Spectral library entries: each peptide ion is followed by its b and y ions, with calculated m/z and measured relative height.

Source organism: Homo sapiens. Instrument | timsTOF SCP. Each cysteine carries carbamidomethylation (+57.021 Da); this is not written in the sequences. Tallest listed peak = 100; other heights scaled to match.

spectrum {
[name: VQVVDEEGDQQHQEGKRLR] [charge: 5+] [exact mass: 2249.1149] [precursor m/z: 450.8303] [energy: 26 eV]
Mass | Abund | Annotation
228.134 | 42 | b2
315.214 | 83 | y5++
327.203 | 36 | b3
379.735 | 10 | y6++
443.764 | 100 | y7++
444.304 | 64 | y3
512.294 | 84 | y8++
541.298 | 71 | b5
576.323 | 22 | y9++
640.353 | 70 | y10++
726.377 | 79 | y12++
758.463 | 63 | y6
}

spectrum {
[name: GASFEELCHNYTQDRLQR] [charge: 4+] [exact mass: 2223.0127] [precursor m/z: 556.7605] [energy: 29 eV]
Mass | Abund | Annotation
303.178 | 41 | y2
416.262 | 31 | y3
458.752 | 47 | y7++
540.283 | 47 | y8++
572.363 | 16 | y4
597.305 | 36 | y9++
665.834 | 81 | y10++
734.336 | 29 | b7
745.849 | 100 | y11++
802.392 | 41 | y12++
815.448 | 7 | y6
866.913 | 75 | y13++
}

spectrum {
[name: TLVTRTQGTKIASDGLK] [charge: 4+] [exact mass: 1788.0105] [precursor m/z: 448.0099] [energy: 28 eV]
Mass | Abund | Annotation
260.197 | 78 | y2
317.218 | 78 | y3
416.250 | 70 | y8++
432.245 | 100 | y4
519.277 | 93 | y5
590.314 | 94 | y6
703.398 | 37 | y7
787.947 | 7 | y15++
857.484 | 55 | b8
}

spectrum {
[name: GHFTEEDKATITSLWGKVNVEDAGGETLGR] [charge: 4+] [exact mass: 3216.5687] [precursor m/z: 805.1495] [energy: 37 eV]
Mass | Abund | Annotation
342.156 | 34 | b3
380.701 | 44 | y8++
443.204 | 56 | b4
446.272 | 49 | y4
502.736 | 41 | y10++
508.228 | 59 | b9++
552.270 | 66 | y11++
558.751 | 56 | b10++
572.246 | 38 | b5
575.315 | 30 | y5
615.293 | 43 | b11++
632.336 | 16 | y6
658.826 | 44 | y13++
665.817 | 53 | b12++
689.358 | 38 | y7
701.289 | 43 | b6
709.333 | 9 | b13++
751.384 | 88 | y15++
760.395 | 32 | y8
765.875 | 100 | b14++
816.316 | 46 | b7
844.424 | 31 | y16++
858.915 | 49 | b15++
875.422 | 24 | y9
900.966 | 32 | y17++
944.411 | 29 | b8
944.482 | 39 | y18++
995.005 | 82 | y19++
1004.464 | 47 | y10
1015.448 | 54 | b9
1116.496 | 33 | b10
}

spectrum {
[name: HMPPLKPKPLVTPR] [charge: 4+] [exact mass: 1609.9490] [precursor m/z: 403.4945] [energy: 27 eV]
Mass | Abund | Annotation
269.107 | 100 | b2
272.172 | 49 | y2
341.716 | 52 | y6++
366.159 | 14 | b3
373.219 | 44 | y3
405.763 | 86 | y7++
454.290 | 39 | y8++
463.212 | 57 | b4
472.288 | 49 | y4
576.296 | 39 | b5
585.372 | 37 | y5
682.425 | 36 | y6
810.520 | 68 | y7
907.572 | 13 | y8
929.539 | 32 | b8
1035.667 | 14 | y9
}

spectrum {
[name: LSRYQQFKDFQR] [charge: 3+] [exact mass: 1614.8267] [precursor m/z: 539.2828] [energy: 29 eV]
Mass | Abund | Annotation
201.123 | 12 | b2
303.178 | 16 | y2
324.677 | 18 | b5++
347.188 | 19 | y5++
357.224 | 9 | b3
388.706 | 15 | b6++
420.722 | 20 | y6++
450.246 | 11 | y3
520.288 | 6 | b4
565.273 | 100 | y4
583.801 | 12 | b9++
648.346 | 28 | b5
693.368 | 33 | y5
721.365 | 6 | b11++
751.879 | 16 | y11++
776.405 | 19 | b6
840.436 | 12 | y6
923.473 | 19 | b7
968.495 | 4 | y7
}

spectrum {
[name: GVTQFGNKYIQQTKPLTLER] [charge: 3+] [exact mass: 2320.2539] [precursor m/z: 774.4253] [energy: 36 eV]
Mass | Abund | Annotation
258.145 | 43 | b3
364.719 | 50 | y6++
386.203 | 70 | b4
417.246 | 45 | y3
428.766 | 42 | y7++
479.290 | 35 | y8++
518.293 | 36 | y4
533.272 | 44 | b5
543.319 | 32 | y9++
554.793 | 38 | b10++
607.349 | 46 | y10++
631.377 | 30 | y5
704.336 | 56 | b7
728.430 | 100 | y6
733.375 | 37 | b13++
745.422 | 30 | y12++
809.470 | 28 | y13++
832.431 | 25 | b8
856.525 | 14 | y7
895.002 | 61 | y15++
957.573 | 54 | y8
968.536 | 26 | y16++
995.495 | 21 | b9
1085.631 | 31 | y9
1108.579 | 28 | b10
1213.690 | 32 | y10
}

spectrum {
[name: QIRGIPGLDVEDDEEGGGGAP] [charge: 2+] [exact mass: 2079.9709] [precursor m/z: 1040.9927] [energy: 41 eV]
Mass | Abund | Annotation
398.251 | 100 | b3
415.194 | 75 | y6
455.272 | 58 | b4
568.357 | 100 | b5
673.279 | 41 | y8
788.306 | 49 | y9
835.515 | 67 | b8
950.542 | 93 | b9
1032.375 | 38 | y11
1178.653 | 73 | b11
1359.555 | 58 | y14
}

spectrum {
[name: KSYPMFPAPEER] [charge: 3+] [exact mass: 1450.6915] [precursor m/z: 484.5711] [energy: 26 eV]
Mass | Abund | Annotation
265.632 | 46 | y4++
301.151 | 24 | y5++
304.149 | 10 | b5++
304.162 | 37 | y2
349.677 | 11 | y6++
379.198 | 32 | b3
423.211 | 31 | y7++
426.210 | 42 | b7++
433.204 | 24 | y3
476.250 | 29 | b4
530.257 | 99 | y4
601.294 | 53 | y5
607.291 | 100 | b5
698.347 | 48 | y6
754.359 | 21 | b6
851.412 | 30 | b7
}